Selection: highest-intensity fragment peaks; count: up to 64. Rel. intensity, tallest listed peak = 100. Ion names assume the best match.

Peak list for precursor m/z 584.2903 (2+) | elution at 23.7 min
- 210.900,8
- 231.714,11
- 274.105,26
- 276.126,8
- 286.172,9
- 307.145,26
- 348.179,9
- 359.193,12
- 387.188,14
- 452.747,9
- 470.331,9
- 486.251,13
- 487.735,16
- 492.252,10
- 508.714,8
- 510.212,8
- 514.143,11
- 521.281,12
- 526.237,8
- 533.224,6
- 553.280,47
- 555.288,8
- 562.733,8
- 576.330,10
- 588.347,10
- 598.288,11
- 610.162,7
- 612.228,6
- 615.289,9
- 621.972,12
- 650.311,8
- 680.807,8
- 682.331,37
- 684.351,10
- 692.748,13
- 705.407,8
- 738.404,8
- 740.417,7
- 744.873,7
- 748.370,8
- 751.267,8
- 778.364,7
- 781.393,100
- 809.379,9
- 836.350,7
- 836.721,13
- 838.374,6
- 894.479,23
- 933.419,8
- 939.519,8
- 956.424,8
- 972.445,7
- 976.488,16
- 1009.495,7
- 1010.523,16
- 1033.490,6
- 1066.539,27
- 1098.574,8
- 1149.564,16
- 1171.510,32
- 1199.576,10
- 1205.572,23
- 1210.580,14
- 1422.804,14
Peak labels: y2 at 307.15 | y4 at 553.28 | y5 at 682.33 | y6 at 781.39 | y7 at 894.48 | y8 at 1009.50 | y9 at 1066.54 | b3 at 274.11 | b4 at 387.19 | b5 at 486.25 | b6 at 615.29 | a4 at 359.19
ID: TGDIVEFVC(+57.02)K [0.99]
Modified residues: carbamidomethylation on C9 | Calculated mass: 1166.5642 Da | Precursor error: +1.6 ppm | Share of listed intensity explained: 39% | Cleavages seen: 7 of 9 | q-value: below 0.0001 | From protein: Complement factor H-related protein 2 (CFHR2, P36980) | Position in protein: 233-242 | Protein's organism: Homo sapiens | Observed mass: 1166.566 Da | Residues whose order the peaks leave open: F7-V8, C9-K10

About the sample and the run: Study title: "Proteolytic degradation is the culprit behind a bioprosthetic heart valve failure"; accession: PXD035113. The sample was taken from Homo sapiens. Protease used: trypsin. Note that the instrument was maXis.